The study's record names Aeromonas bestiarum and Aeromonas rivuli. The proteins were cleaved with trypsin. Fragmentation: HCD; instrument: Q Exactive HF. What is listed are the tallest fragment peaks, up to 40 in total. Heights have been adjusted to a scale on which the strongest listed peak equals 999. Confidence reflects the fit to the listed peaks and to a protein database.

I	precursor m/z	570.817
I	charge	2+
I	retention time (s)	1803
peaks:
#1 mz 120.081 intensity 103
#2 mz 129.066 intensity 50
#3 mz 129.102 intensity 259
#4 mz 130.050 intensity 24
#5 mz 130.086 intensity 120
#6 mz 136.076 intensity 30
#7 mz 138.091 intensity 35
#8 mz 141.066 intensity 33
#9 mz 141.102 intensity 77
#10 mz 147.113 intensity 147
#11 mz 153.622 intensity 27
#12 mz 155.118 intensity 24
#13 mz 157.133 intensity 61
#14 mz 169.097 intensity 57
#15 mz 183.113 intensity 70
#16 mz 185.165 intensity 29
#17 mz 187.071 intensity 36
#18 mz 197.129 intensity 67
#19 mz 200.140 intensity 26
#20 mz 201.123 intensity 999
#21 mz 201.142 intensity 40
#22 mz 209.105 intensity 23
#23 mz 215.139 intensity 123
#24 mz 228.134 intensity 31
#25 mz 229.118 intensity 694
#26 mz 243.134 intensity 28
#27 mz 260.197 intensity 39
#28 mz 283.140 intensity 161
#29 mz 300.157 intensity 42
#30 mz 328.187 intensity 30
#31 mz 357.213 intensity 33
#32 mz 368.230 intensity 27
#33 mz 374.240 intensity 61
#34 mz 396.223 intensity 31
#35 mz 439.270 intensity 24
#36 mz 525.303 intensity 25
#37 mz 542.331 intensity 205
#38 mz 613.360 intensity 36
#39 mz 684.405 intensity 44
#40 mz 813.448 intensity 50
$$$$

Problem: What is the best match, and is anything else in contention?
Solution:
1. DLVEAAPANLK (0.99)

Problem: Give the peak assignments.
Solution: 147.113 is y1, 260.197 is y2, 374.240 is y3, 542.331 is y5, 684.405 is y7, 813.448 is y8, 229.118 is b2, 328.187 is b3, 129.102 is y1-H2O, 130.086 is y1-NH3, 357.213 is y3-NH3, 525.303 is y5-NH3, 201.123 is a2, 141.102 is int(AP-CO), 169.097 is int(AP), 200.140 is int(NL-CO), 228.134 is int(NL), 283.140 is int(PAN), 300.157 is int(VEA), 396.223 is int(PANL)

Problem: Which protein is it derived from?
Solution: Large ribosomal subunit protein bL12 (rplL, A0A0T6QNR9, Aeromonas veronii), residues 86 to 96 (shared; other genes: 1).